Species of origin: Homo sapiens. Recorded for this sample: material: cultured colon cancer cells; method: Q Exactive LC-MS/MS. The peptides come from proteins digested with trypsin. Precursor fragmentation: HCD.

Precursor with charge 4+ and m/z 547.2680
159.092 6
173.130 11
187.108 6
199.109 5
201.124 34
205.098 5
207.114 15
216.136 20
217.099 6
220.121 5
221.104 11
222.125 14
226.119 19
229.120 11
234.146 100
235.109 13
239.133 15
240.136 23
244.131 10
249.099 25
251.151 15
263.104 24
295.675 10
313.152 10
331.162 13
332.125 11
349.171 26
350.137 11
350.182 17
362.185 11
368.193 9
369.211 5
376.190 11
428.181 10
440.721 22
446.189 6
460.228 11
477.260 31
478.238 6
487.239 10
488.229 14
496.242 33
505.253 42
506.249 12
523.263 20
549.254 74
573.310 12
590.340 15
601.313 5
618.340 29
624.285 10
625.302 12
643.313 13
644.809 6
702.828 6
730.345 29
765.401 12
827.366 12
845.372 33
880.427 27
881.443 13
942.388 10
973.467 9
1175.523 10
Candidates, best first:
* EKQHLFDLSDKDSFFDSK (prob. 0.99)
Modified residues: none; Bonds covered: 10 of 17; Protein's organism: Homo sapiens; Measured neutral mass: 2185.043 Da
Peak identities: y(2) (234.146), y(3) (349.171), y(4) (496.242), y(5) (643.313), y(6) (730.345), y(7) (845.372), y(8) (973.467), y(8)++ (487.239), y(10) (1175.523), y(11)++ (644.809), b(4) (523.263), y(2)-H2O (216.136), y(3)-H2O (331.162), y(4)-H2O (478.238), y(5)-H2O (625.302), y(5)-H2O++ (313.152), y(7)-H2O (827.366), b(2)-H2O (240.136), b(3)-H2O (368.193), b(4)-H2O (505.253), b(5)-H2O (618.340), b(6)-H2O (765.401), b(7)-H2O (880.427), b(7)-H2O++ (440.721), int LS-CO (173.130), int LS (201.124), int SF-CO (207.114), int SF-H2O (217.099), int DL (229.120), int SF (235.109), int DK (244.131), int HL (251.151), int FD (263.104), int DSF-H2O (332.125), int DSF (350.137), int LFD (376.190), int SDKD (446.189)